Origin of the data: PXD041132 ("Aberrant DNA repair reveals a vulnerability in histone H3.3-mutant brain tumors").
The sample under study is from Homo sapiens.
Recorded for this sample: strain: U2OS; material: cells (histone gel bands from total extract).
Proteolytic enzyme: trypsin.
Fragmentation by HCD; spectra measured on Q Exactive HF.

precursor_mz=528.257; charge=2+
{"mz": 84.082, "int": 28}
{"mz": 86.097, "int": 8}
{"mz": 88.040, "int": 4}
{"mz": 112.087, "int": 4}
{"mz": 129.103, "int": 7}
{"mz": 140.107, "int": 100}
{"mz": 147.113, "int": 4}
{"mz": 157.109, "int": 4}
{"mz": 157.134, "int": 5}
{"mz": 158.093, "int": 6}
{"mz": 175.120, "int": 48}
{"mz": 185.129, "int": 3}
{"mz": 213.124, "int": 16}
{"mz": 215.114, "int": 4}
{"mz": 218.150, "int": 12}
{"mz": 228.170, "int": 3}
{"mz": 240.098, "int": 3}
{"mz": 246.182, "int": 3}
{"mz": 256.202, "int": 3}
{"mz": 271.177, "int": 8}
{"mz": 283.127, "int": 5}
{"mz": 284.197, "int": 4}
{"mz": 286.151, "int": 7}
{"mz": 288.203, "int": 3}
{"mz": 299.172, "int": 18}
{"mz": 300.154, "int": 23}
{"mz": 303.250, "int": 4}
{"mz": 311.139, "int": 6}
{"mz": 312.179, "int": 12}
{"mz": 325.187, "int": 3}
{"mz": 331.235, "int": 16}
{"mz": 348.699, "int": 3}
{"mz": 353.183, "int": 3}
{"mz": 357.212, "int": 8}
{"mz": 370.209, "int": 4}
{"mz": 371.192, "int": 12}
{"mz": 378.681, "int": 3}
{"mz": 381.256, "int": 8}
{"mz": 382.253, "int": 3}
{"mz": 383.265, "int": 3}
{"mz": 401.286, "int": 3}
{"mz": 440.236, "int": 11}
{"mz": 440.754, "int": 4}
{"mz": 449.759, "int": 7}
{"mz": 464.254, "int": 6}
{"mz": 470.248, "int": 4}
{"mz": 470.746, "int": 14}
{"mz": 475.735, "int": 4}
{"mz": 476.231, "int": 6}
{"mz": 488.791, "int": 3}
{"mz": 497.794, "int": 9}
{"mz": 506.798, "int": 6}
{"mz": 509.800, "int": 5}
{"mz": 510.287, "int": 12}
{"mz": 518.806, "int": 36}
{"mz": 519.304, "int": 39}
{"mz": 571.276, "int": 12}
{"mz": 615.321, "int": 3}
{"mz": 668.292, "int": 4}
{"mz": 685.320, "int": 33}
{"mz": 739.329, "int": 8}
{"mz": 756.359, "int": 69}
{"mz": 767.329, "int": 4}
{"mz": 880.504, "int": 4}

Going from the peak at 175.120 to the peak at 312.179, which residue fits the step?
The peaks are 137.059 apart, matching histidine (H) with residue mass 137.059.

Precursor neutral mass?
Applying (m/z − 1.00728) × 2 yields 1054.499 Da.

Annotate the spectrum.
88.040 a1, 112.087 immonium R-NH3, 157.109 y1-H2O, 158.093 y1-NH3, 175.120 y1, 283.127 b2-NH3, 300.154 b2, 312.179 y2, 353.183 b3-H2O, 370.209 int(K(prop)AN), 371.192 b3, 378.681 y6²⁺, 440.236 y3, 470.746 y7²⁺, 571.276 y4, 668.292 y5-NH3, 685.320 y5, 739.329 y6-NH3, 756.359 y6

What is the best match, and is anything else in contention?
DK(prop)ANMQHR (confidence 90%)

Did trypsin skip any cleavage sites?
Missed sites: 0.

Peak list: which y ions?
y1, y2, y3, y4, y5, y6 and y7.